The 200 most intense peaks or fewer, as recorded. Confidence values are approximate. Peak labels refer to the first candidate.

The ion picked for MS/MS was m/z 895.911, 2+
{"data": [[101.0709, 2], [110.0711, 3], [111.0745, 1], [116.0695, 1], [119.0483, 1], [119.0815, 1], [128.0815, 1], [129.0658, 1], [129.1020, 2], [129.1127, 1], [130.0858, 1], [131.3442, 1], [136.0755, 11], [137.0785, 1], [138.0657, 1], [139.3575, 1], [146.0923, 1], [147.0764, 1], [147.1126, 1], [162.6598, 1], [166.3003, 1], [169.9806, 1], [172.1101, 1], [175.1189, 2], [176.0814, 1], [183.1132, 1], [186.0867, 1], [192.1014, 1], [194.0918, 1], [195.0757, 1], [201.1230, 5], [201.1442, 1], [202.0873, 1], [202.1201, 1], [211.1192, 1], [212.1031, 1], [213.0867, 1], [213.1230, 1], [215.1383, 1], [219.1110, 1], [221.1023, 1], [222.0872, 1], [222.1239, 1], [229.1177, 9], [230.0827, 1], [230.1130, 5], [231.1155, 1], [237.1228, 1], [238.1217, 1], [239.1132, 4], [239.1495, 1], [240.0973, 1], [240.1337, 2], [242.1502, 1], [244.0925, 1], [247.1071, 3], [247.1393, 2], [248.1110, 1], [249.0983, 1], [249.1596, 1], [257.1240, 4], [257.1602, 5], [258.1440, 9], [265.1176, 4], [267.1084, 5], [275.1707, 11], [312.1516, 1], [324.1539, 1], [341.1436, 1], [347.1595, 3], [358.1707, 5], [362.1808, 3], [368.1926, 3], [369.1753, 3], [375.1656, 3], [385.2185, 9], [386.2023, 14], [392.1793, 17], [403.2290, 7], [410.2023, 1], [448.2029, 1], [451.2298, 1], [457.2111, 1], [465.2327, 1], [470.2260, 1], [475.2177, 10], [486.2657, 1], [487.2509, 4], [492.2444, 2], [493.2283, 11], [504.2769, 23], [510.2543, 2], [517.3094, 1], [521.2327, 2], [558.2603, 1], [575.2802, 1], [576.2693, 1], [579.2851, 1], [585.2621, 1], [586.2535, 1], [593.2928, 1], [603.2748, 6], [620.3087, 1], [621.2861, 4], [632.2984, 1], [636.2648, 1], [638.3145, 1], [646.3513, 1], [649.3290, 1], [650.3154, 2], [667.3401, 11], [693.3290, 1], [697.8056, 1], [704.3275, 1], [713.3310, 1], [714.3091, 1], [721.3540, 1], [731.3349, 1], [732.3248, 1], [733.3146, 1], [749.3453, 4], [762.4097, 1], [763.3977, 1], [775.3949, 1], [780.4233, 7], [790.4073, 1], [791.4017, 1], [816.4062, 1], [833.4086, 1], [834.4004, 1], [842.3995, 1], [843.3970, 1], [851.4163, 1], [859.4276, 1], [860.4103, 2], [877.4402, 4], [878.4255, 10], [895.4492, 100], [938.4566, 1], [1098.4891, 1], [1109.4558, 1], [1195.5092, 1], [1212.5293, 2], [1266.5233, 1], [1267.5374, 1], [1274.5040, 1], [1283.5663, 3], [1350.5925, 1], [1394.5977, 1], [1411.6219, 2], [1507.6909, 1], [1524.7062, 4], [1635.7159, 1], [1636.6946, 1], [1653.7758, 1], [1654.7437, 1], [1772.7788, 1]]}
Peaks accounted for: 175.1189 is y1 +R, 517.3094 is y4 +VKD, 646.3513 is y5 +E, 775.3949 is y6 +E, 938.4566 is y7 +Y, 1098.4891 is y8 +C[Carbamidomethyl], 1212.5293 is y9 +N, 1283.5663 is y10 +A, 1411.6219 is y11 +Q, 1524.7062 is y12 +L, 267.1084 is b2 +HE, 579.2851 is b5 +LQA, 693.3290 is b6 +N, 1274.5040 is b10, 1195.5092 is y9-NH3, 1394.5977 is y11-NH3, 697.8056 is y11-NH3^2+, 1507.6909 is y12-NH3, 249.0983 is b2-H2O, 362.1808 is b3-H2O, 239.1132 is a2, 101.0709 is imm Q, 110.0711 is imm H, 129.1127 is imm R, 136.0755 is imm Y, 111.0745 is imm H M+1, 137.0785 is imm Y M+1
Possible sequences: {"HELQANC[Carbamidomethyl]YEEVKDR": 0.90}
Formula: C74H115N23O27S | Calculated monoisotopic mass: 1789.8053 Da | Share of listed intensity explained: 11% | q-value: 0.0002 | Stretches of unproven order: H1-E2, V11-D13

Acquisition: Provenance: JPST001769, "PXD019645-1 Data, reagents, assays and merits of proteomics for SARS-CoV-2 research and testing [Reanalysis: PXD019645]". Protease for the digest: trypsin. Acquisition instrument: Orbitrap Fusion Lumos.